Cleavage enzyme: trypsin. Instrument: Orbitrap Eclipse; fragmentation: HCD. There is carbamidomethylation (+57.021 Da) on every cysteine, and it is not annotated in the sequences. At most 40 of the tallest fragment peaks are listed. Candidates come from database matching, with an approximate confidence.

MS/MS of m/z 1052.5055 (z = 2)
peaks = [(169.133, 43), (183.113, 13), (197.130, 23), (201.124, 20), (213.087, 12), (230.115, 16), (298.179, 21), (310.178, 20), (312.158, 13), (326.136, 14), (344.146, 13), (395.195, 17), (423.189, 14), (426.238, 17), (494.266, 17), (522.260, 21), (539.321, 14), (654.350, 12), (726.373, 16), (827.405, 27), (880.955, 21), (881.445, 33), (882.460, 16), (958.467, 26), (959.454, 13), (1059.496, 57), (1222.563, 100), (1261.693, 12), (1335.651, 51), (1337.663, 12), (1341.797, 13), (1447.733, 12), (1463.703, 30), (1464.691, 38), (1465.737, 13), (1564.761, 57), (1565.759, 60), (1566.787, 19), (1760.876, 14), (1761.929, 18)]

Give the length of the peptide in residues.
18 residues long.

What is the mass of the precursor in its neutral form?
2102.996 Da, the result of (m/z minus 1.00728) times 2.

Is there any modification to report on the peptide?
No modifications to list.

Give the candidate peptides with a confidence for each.
* EVDPVTQLYTMTSSLEYK | 99%

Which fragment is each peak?
310.178 is y2; 726.373 is y6; 827.405 is y7; 958.467 is y8; 1059.496 is y9; 1222.563 is y10; 1335.651 is y11; 1463.703 is y12; 1564.761 is y13; 1760.876 is y15; 880.955 is y15(2+); 344.146 is b3; 882.460 is b8; 326.136 is b3-H2O; 423.189 is b4-H2O; 522.260 is b5-H2O; 201.124 is a2; 169.133 is int. PV-CO; 197.130 is int. PV; 213.087 is int. DP; 230.115 is int. TQ; 298.179 is int. PVT; 312.158 is int. VDP; 426.238 is int. PVTQ; 539.321 is int. PVTQL; 1565.759 is y13 M+1

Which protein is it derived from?
CD166 antigen (Alcam, G3HRF8), residues 191 to 208 (not unique: other genes encoding it, 1).

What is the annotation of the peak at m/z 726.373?
m/z 726.373 is assigned as y6, that is, the last 6 residues (SSLEYK), charge 1+.

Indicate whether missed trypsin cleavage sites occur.
No missed sites.